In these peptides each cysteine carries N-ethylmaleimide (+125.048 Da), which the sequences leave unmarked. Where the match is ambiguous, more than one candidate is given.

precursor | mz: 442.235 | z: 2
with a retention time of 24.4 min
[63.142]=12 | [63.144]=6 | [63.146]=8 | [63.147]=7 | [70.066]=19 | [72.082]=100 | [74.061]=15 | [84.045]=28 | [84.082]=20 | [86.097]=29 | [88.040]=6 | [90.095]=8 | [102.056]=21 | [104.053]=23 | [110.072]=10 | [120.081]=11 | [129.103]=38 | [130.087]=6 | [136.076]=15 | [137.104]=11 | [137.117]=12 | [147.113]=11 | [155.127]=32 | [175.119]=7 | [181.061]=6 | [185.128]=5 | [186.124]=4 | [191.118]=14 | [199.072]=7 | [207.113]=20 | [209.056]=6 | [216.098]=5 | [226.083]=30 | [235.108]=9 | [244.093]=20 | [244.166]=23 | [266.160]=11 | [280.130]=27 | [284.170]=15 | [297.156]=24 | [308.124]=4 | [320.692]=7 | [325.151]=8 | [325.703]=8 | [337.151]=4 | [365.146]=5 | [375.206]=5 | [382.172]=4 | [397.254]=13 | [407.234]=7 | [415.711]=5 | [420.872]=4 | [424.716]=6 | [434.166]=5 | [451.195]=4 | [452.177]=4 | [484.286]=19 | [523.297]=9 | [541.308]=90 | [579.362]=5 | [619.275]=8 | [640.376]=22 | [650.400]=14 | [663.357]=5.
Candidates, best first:
1. ENVGSLEK(+8) (0.99)
Modified residues: a heavy SILAC label on K8
Matched intensity: 50%
Bonds covered: 6 of 7
Protein: IGF-II mRNA-binding protein, isoform L (Imp, M9NF14)
Location: 182-189
Protein's organism: Drosophila melanogaster
Measured neutral mass: 882.455 Da
Fragment matches:
imm(V): 72.082
imm(E-H2O): 84.045
imm(L/I): 86.097
a(1): 102.056
y(1)-H2O: 137.117
y(1): 155.127
a(2): 216.098
b(2)-H2O: 226.083
b(2): 244.093
y(2)-H2O: 266.160
y(2): 284.170
y(6) 2+: 320.692
b(3)-H2O: 325.151
b(4)-H2O: 382.172
y(3): 397.254
y(4): 484.286
y(5)-H2O: 523.297
y(5): 541.308
y(6): 640.376

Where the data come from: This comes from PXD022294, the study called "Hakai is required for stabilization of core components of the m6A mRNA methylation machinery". The sample was prepared from Drosophila melanogaster. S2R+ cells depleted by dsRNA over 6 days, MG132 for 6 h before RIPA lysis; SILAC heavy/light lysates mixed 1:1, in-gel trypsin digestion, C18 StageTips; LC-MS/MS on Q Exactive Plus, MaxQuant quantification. Recorded for this sample: strain: S2R+; material: cells; silac mix: Hakai knockdown (heavy) vs lacZ control knockdown (light), forward. Protein cleavage by trypsin. Mass spectrometer Q Exactive Plus, fragmentation HCD.